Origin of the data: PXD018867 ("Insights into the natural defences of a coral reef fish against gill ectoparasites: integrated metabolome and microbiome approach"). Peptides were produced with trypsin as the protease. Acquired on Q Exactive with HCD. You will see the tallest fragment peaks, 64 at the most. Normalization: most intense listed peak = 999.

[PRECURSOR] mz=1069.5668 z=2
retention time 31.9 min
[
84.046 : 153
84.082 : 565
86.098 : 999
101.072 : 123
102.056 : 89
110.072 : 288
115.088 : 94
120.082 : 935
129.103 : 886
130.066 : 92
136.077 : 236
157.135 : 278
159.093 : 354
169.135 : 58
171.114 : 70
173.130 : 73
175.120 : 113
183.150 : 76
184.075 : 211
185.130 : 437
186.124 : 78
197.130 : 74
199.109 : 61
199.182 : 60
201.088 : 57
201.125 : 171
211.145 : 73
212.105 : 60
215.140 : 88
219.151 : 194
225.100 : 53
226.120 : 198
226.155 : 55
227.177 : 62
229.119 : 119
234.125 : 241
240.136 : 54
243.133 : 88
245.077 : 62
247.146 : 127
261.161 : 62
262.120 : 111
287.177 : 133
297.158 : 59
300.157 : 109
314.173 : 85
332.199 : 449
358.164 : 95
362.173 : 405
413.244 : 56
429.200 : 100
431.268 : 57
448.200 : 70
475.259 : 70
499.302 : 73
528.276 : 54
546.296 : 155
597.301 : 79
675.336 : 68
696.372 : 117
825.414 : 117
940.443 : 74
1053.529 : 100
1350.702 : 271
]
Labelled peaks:
84.05,E-H2O immonium
86.10,L/I immonium
102.06,E immonium
120.08,F immonium
136.08,Y immonium
157.14,a(2)
185.13,b(2)
332.20,b(3)
358.16,int(DLE)
362.17,int(FVD)
431.27,b(4)
475.26,int(IFVD)
546.30,b(5)
597.30,y(5)
696.37,y(6)
825.41,y(7)
940.44,y(8)
1053.53,y(9)
1350.70,y(12)
Candidates, best first: {"AIFVDLEPTVIDEVRTGTY": "almost certain"}
Modifications: none
Chemical formula: C97H152N22O32
Error: +11.6 ppm
Explained intensity: 46%
Bonds covered: 10 of 18
Cleavage: one end was not made by the enzyme
Order not shown by the fragments: A1-I2, L6-E7, P8-V10, R15-Y19